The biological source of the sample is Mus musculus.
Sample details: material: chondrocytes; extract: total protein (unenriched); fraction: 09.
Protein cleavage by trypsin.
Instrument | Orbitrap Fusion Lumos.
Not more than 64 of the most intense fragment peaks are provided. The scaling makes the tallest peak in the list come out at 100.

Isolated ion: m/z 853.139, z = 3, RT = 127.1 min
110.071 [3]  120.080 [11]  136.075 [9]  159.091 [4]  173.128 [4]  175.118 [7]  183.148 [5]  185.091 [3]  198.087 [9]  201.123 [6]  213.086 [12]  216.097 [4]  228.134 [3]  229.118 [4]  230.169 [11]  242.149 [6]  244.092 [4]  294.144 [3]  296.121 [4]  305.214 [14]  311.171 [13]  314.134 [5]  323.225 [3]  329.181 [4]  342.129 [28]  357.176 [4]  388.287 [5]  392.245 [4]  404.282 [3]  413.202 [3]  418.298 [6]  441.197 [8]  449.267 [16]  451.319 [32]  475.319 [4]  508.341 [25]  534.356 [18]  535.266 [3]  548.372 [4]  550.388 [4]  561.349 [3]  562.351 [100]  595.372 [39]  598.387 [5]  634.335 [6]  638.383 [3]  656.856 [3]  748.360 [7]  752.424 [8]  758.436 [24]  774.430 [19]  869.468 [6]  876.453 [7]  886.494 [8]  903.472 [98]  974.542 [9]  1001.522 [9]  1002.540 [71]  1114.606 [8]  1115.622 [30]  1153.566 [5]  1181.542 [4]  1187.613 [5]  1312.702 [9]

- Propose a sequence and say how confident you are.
  1. [TMTpro]-SGIPDEVLQSILDQYSGK[TMTpro] [0.99]

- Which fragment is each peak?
  m/z 136.08: Y immonium
m/z 173.13: int SI-CO
m/z 185.09: int PD-CO
m/z 198.09: int QS-H2O
m/z 201.12: int SI
m/z 213.09: int PD
m/z 216.10: int QS
m/z 229.12: int EV
m/z 242.15: int LQ
m/z 244.09: int DQ
m/z 305.21: whole tag
m/z 311.17: int LQS-H2O
m/z 329.18: int LQS
m/z 342.13: int PDE
m/z 357.18: int LDQ
m/z 392.25: b1
m/z 441.20: int PDEV
m/z 449.27: b2
m/z 451.32: y1
m/z 508.34: y2
m/z 534.36: a3
m/z 562.35: b3
m/z 595.37: y3
m/z 758.44: y4
m/z 774.43: b5
m/z 869.47: y5-NH3
m/z 886.49: y5
m/z 903.47: b6
m/z 974.54: a7
m/z 1001.52: y6
m/z 1002.54: b7
m/z 1114.61: y7
m/z 1115.62: b8
m/z 1312.70: b10-H2O

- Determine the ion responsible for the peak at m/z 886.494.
  m/z 886.494: y5, the last 5 residues (QYSGK), charge 1+.

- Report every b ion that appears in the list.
  b1, b2, b3, b5, b6, b7 and b8.

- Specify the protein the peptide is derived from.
  Zinc finger protein 281 (Znf281, Q99LI5), residues 597 to 614.

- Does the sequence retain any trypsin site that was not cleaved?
  Zero.